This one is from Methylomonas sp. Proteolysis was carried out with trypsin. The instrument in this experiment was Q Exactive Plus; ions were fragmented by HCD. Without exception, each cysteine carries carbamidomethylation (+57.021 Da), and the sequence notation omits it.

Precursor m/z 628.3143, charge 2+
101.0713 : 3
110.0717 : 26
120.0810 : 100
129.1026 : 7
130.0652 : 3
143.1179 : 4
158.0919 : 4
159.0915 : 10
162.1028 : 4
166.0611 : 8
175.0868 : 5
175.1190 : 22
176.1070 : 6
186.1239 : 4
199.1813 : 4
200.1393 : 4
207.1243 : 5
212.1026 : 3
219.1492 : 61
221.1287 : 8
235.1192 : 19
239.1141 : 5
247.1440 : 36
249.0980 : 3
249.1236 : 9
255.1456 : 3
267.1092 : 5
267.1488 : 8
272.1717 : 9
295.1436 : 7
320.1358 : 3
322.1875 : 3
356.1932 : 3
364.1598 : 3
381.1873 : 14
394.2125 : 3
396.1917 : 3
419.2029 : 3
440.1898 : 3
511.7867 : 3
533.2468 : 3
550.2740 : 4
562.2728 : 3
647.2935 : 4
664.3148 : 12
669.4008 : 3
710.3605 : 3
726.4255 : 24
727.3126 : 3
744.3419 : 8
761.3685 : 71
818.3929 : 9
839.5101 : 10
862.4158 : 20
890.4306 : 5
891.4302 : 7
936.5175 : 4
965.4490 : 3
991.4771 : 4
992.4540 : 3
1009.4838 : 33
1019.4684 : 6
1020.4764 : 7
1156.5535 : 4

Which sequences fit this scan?
VFFTPNNNFR - confident, 99%

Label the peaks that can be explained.
120.08 → Imm-F
158.09 → y1-NH3
175.12 → y1
212.10 → internal-PN
219.15 → a2
221.13 → internal-FT-CO
247.14 → b2
249.12 → internal-FT
267.15 → internal-FF-CO
295.14 → internal-FF
322.19 → y2
381.19 → y6 2+
394.21 → b3
396.19 → internal-FFT
419.20 → y3-NH3
440.19 → internal-PNNN
533.25 → y4-NH3
550.27 → y4
647.29 → y5-NH3
664.31 → y5
744.34 → y6-NH3
761.37 → y6
862.42 → y7
991.48 → y8-H2O
992.45 → y8-NH3
1009.48 → y8
1156.55 → y9

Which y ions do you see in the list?
y1, y2, y4, y5, y6, y7, y8 and y9.

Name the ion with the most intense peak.
The peak at m/z 120.0810 is Imm-F: the immonium ion of phenylalanine.

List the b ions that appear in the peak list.
b2 and b3.

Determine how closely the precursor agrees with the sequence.
The m/z should be 628.3146 in theory, so the error is -0.4 ppm.